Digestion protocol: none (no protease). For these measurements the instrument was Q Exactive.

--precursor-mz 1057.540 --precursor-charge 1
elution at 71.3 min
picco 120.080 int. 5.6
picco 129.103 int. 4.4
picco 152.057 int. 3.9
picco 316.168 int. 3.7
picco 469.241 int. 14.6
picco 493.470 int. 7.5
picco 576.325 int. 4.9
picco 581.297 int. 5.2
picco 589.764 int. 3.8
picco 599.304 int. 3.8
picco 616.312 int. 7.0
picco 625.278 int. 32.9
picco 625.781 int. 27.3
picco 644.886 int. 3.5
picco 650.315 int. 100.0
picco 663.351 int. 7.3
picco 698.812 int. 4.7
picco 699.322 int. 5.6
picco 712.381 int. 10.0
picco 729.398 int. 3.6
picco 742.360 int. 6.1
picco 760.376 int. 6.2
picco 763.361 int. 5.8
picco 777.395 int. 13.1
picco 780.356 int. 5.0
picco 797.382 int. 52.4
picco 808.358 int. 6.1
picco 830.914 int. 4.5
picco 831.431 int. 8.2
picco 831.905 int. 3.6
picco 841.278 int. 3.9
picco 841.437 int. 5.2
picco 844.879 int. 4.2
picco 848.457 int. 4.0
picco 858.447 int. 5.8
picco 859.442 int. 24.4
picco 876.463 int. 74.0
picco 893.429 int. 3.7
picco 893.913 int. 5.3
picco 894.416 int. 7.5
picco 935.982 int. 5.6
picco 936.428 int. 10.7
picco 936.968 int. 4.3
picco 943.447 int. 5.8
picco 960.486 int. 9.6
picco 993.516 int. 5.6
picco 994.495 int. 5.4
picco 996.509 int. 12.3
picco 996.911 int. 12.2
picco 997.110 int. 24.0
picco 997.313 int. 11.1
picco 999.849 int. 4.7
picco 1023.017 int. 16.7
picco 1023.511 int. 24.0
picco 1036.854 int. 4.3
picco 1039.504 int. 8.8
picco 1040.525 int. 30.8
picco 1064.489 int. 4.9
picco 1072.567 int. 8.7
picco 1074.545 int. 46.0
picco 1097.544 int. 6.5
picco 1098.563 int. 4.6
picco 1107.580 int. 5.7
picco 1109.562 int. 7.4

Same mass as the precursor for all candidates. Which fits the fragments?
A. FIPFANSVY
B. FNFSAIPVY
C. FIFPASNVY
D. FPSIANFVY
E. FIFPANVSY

Chosen: C (FIFPASNVY). The matched b and y ions number 4 for A, 2 for B, 6 for C, 2 for D and 4 for E.

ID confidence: high
Peak annotations: 120.080 (imm(F)) | 316.168 (int. FPA) | 469.241 (int. PASNV) | 576.325 (b5) | 650.315 (y6) | 663.351 (b6) | 777.395 (b7) | 780.356 (y7-NH3) | 797.382 (y7) | 858.447 (b8-H2O) | 859.442 (b8-NH3) | 876.463 (b8)